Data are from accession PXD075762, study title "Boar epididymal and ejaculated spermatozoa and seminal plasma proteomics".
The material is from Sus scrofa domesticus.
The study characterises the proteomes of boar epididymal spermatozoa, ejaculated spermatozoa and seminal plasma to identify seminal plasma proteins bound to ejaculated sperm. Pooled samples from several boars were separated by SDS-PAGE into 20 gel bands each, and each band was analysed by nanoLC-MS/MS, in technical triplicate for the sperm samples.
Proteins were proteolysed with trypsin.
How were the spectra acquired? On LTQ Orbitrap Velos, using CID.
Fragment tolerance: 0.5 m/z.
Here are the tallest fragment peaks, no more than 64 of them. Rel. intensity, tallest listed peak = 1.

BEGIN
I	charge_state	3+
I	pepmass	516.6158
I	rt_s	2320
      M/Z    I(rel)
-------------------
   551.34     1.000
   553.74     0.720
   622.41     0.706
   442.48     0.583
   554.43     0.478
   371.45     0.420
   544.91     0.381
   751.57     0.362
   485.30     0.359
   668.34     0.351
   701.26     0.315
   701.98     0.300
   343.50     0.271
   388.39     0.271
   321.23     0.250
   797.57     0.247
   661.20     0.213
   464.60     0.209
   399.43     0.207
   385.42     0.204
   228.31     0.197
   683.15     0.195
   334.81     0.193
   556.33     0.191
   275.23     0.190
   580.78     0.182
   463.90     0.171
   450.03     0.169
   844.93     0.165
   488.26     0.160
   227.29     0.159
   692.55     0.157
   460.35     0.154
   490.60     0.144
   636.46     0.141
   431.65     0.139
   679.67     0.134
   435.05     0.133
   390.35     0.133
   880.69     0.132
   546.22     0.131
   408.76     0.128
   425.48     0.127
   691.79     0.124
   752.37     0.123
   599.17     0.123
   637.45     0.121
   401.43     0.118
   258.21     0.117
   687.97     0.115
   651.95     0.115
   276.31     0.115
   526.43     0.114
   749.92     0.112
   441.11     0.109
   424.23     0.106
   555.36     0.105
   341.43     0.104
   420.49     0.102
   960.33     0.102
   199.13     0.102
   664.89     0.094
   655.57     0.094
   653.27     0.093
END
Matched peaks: y2 275.23, y3 388.39, y4 551.34, y5 622.41, y6 751.57, y7 880.69, y7++ 441.11, y9++ 553.74, y11++ 661.20, b2 228.31, b3 341.43, b4 442.48, b6 668.34, b6++ 334.81, b7 797.57, b7++ 399.43, b8++ 463.90, b12++ 701.26, y6 M+1 752.37
Match: VKLTPEEEAYLQK
Confidence: 0.99
Other contenders: n/a
Modified residues: none
Formula: C70H114N16O23
Monoisotopic mass: 1546.8243 Da
Precursor error: +0.8 ppm
Explained intensity: 45%
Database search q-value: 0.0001
Protein's organism: Sus scrofa
Precursor neutral mass: 1546.826 Da